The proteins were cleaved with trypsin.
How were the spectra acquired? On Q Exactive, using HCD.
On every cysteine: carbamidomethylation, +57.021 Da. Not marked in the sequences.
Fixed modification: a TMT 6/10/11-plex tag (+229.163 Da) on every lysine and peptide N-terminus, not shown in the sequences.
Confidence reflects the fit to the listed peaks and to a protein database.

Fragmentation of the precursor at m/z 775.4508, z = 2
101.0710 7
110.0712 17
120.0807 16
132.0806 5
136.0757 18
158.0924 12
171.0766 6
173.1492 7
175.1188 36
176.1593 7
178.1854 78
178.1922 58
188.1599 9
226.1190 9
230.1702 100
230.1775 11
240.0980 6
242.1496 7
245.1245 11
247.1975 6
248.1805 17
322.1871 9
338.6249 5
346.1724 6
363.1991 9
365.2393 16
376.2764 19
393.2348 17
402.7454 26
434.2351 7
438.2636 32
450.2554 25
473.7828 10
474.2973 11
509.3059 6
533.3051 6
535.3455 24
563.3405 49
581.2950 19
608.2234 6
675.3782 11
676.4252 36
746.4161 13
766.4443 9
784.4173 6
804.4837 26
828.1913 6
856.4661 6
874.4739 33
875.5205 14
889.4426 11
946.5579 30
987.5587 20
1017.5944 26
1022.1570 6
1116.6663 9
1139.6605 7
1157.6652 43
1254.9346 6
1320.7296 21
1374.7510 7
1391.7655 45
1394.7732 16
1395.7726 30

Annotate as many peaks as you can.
{"175.1188": "y1 +R", "363.1991": "y3 +TS", "434.2351": "y4 +A", "533.3051": "y5 +V", "675.3782": "y7 +AA", "746.4161": "y8 +A", "874.4739": "y9 +Q", "987.5587": "y10 +I", "1157.6652": "y12 +GL", "393.2348": "b1 +Y", "450.2554": "b2 +G", "563.3405": "b3 +L", "676.4252": "b4 +I", "804.4837": "b5 +Q", "875.5205": "b6 +A", "946.5579": "b7 +A", "1017.5944": "b8 +A", "1116.6663": "b9 +V", "158.0924": "y1-NH3", "245.1245": "y2-NH3", "346.1724": "y3-NH3", "856.4661": "y9-H2O", "1139.6605": "y12-H2O", "365.2393": "a1", "535.3455": "a3", "766.4443": "precursor-H2O++", "242.1496": "internal-IQ", "101.0710": "imm. Q", "136.0757": "imm. Y", "230.1702": "intact tag"}

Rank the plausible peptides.
YGLIQAAAVATSR 99%

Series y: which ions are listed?
y1, y3, y4, y5, y7, y8, y9, y10 and y12.

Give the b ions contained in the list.
b1, b2, b3, b4, b5, b6, b7, b8 and b9.

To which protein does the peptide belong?
Plexin-B1 (PLXNB1, O43157), residues 273 to 285.